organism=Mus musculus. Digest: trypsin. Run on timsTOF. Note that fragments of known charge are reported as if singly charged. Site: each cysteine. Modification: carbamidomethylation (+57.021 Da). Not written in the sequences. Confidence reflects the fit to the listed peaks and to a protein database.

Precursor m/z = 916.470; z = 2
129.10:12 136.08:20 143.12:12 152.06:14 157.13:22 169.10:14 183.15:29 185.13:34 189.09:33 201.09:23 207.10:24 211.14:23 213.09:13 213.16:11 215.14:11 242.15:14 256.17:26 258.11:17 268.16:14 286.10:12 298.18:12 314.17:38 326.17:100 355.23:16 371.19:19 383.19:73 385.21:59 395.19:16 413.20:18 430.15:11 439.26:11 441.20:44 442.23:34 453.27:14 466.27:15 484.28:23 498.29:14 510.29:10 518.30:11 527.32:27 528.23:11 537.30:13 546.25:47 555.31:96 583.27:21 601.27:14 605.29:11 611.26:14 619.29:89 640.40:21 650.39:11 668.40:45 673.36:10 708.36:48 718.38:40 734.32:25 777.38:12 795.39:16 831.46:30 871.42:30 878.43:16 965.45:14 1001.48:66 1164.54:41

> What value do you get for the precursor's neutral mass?
Taking the proton mass 1.00728 off the m/z and then multiplying by 2 gives 1830.925 Da.

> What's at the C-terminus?
Serine, written S.

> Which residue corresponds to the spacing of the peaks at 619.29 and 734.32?
Measured gap 115.03 versus residue mass 115.03: a match to aspartate (D).

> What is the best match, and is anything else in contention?
AIAELGIYPAVDPLDSTS (secure, 99%)

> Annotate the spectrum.
imm(Y) = 136.08, a2 = 157.13, b2 = 185.13, y2-H2O = 189.09, y2 = 207.10, b3 = 256.17, internal PAV = 268.16, internal IAE = 314.17, internal DPL = 326.17, internal AELG = 371.19, internal PAVD = 383.19, b4 = 385.21, internal PLDS = 413.20, internal DPLD = 441.20, b5 = 498.29, a6 = 527.32, b6-H2O = 537.30, b6 = 555.31, y6 = 619.29, a7 = 640.40, b7-H2O = 650.39, b7 = 668.40, y7 = 734.32, b8 = 831.46, y10 = 1001.48, y11 = 1164.54